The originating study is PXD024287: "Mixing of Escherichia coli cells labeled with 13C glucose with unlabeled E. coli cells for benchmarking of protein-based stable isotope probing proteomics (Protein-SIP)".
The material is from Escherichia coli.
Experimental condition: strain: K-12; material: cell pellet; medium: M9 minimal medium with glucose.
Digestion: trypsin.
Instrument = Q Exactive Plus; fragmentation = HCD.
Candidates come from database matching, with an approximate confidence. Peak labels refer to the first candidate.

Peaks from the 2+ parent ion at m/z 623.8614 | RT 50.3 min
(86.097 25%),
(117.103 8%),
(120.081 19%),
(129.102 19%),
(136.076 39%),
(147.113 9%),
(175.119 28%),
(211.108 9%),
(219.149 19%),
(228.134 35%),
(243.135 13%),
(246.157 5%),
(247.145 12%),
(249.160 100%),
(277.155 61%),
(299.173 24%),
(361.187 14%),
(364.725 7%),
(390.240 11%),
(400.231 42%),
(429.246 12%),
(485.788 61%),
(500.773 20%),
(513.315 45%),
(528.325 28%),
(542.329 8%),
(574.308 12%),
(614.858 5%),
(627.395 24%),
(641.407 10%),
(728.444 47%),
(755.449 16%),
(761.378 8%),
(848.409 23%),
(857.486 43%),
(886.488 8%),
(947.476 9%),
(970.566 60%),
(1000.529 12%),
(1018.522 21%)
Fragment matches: 86.097 is L/I immonium, 136.076 is Y immonium, 175.119 is y1, 243.135 is int. LE, 249.160 is a2, 277.155 is b2, 364.725 is y6++, 390.240 is b3, 400.231 is y3, 429.246 is y7++, 485.788 is y8++, 528.325 is y4, 542.329 is y9++, 614.858 is precursor-H2O++, 627.395 is y5, 728.444 is y6, 857.486 is y7, 970.566 is y8
Best match: YILETVKPQR - 0.99
Modifications: none | Cleavages seen: 8 of 9 | Protein: Leucine-specific-binding protein (livK, P04816) | Position in protein: 154-163 | Taxon: Escherichia coli | Neutral mass: 1245.708 Da